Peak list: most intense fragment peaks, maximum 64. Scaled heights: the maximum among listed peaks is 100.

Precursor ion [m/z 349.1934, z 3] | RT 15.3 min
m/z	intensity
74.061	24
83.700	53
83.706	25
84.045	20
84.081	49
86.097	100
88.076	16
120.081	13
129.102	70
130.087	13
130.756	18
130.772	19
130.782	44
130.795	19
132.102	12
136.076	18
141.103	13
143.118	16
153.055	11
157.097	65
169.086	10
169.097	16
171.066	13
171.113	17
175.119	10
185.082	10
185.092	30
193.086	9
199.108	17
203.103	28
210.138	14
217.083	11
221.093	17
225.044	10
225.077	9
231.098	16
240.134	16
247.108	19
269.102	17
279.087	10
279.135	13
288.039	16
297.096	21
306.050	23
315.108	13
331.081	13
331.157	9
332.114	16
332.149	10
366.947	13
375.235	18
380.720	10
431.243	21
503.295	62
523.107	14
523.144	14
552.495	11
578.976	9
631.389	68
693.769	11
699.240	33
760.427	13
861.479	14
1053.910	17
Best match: SPTEKQRSL (high)
PTMs: none | Calculated monoisotopic mass: 1044.5564 Da | Mass error: +1.9 ppm | Explained intensity: 37% | Cleavages seen: 6 of 8 | Neutral mass: 1044.558 Da
Fragment matches:
74.061  imm. T
84.045  imm. E-H2O
84.081  imm. K-NH3
86.097  imm. L/I
132.102  y1
157.097  a2
185.092  b2
375.235  y3
380.720  y6^2
431.243  y7^2
503.295  y4
631.389  y5
760.427  y6
861.479  y7

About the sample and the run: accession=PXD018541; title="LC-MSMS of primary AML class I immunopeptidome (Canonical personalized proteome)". Species: Homo sapiens. The sample: material: leukemic blasts; clinical group: acute myeloid leukemia; extract: MHC class I peptides. Proteolytic digestion was not part of the sample preparation. Instrument | Q Exactive HF.